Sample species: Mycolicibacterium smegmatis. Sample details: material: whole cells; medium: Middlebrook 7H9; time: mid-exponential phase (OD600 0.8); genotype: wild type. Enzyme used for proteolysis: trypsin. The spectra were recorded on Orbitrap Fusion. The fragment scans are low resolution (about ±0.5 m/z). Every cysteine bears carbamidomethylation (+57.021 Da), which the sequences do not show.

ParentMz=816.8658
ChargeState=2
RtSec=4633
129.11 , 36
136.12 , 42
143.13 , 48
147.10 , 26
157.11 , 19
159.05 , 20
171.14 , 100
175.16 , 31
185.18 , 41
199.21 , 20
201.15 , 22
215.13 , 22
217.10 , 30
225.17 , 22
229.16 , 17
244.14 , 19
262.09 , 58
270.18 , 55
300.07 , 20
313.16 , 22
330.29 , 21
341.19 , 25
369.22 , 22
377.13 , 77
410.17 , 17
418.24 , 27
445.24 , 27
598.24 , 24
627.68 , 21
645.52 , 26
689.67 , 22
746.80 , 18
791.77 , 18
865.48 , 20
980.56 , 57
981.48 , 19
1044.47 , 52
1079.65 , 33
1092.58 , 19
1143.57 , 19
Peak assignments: 175.16: y1+ | 598.24: y4+ | 1044.47: y8+ | 1143.57: y9+ | 262.09: b2+ | 377.13: b3+ | 157.11: y1-H2O+ | 270.18: y2-H2O+ | 244.14: b2-H2O+ | 136.12: Imm-Y
ID: M[Oxidation]NDLVDTTEM[Oxidation]YLR
Assignment confidence: very strong, 99%
Modified residues: oxidation on M1 and oxidation on M10; Calculated monoisotopic mass: 1631.7171 Da; Share of listed intensity explained: 32%; Organism: Mycolicibacterium smegmatis; Neutral mass: 1631.717 Da